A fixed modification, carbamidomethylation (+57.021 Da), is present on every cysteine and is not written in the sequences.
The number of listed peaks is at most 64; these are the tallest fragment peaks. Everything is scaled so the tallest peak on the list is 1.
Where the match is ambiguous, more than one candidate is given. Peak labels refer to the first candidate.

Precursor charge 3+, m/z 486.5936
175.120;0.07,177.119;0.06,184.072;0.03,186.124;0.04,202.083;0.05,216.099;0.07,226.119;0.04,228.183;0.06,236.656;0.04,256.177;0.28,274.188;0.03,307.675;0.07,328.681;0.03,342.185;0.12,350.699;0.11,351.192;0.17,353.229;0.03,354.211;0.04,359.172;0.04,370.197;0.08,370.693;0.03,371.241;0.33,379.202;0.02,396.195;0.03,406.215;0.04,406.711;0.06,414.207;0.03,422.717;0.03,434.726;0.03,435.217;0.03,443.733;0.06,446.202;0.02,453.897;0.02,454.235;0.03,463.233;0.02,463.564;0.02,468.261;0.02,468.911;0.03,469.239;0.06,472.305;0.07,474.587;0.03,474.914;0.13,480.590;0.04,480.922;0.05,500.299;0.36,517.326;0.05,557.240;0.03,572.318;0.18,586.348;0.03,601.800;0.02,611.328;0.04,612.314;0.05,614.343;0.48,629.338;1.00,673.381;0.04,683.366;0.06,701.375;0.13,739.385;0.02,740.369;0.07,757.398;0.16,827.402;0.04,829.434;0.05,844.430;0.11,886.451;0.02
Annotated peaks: 175.120 y1, 274.188 y2, 371.241 y3, 186.124 y3(2+), 572.318 y5, 629.338 y6, 757.398 y7, 379.202 y7(2+), 844.430 y8, 422.717 y8(2+), 601.800 y11(2+), 256.177 b2, 353.229 b3, 177.119 b3(2+), 500.299 b4, 614.343 b5, 307.675 b5(2+), 701.375 b6, 351.192 b6(2+), 829.434 b7, 886.451 b8, 443.733 b8(2+), 354.211 y3-17, 468.261 y4-17, 611.328 y6-18, 612.314 y6-17, 739.385 y7-18, 740.369 y7-17, 370.197 y7-18(2+), 370.693 y7-17(2+), 827.402 y8-17, 414.207 y8-17(2+), 683.366 b6-18, 342.185 b6-18(2+), 406.215 b7-18(2+), 406.711 b7-17(2+), 434.726 b8-18(2+), 435.217 b8-17(2+), 228.183 a2, 472.305 a4, 586.348 a5, 673.381 a6, 480.590 p-18(3+), 480.922 p-17(3+), 184.072 internal-NS-18, 202.083 internal-NS, 216.099 internal-SQ, 359.172 internal-PFN, 446.202 internal-PFNS
Top hit: RVPFNSQGSNPVR, 0.99
Formula: C62H100N22O19 | Monoisotopic mass: 1456.7535 Da | Error: +3.7 ppm | Matched intensity: 88% | Protein: WD repeat-containing protein 20 (WDR20, Q8TBZ3) | Protein positions: 37-49 | Species: Homo sapiens | Measured neutral mass: 1456.759 Da | Order taken from the database: R1-V2, S9-N10

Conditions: The origin of the sample is Homo sapiens. Note that fragmentation was by HCD.